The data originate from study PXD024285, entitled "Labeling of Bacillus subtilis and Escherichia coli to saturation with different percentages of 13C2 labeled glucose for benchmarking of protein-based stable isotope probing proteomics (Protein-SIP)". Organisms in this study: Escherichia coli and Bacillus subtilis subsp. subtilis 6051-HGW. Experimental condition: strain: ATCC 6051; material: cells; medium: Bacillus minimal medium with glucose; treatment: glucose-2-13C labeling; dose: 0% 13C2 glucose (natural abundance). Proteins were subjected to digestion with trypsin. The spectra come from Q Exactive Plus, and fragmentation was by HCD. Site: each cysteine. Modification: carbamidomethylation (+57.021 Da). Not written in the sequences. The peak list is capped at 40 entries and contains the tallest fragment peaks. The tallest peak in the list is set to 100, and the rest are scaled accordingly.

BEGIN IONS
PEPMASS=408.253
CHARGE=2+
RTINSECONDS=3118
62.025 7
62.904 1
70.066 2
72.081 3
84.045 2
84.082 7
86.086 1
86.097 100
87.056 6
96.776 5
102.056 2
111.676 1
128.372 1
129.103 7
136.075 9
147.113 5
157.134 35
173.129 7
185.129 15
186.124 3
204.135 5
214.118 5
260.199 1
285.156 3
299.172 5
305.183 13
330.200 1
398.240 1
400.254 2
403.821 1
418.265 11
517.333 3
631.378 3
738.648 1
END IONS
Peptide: LANVLTGK 0.99
Monoisotopic mass: 814.4913 Da; Matched intensity: 84%; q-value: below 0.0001; Source protein: Flagellar hook-associated protein 1 (flgK, P39810); Location: 406-413; Organism: Bacillus subtilis; Precursor neutral mass: 814.491 Da
Peak identities:
m/z 72.081: immonium V
m/z 84.082: immonium K-17
m/z 86.097: immonium L/I
m/z 87.056: immonium N
m/z 129.103: y(1)-18
m/z 147.113: y(1)
m/z 157.134: a(2)
m/z 185.129: b(2)
m/z 186.124: y(2)-18
m/z 204.135: y(2)
m/z 214.118: internal-NV
m/z 285.156: internal-ANV
m/z 299.172: b(3)
m/z 305.183: y(3)
m/z 398.240: b(4)
m/z 400.254: y(4)-18
m/z 418.265: y(4)
m/z 517.333: y(5)
m/z 631.378: y(6)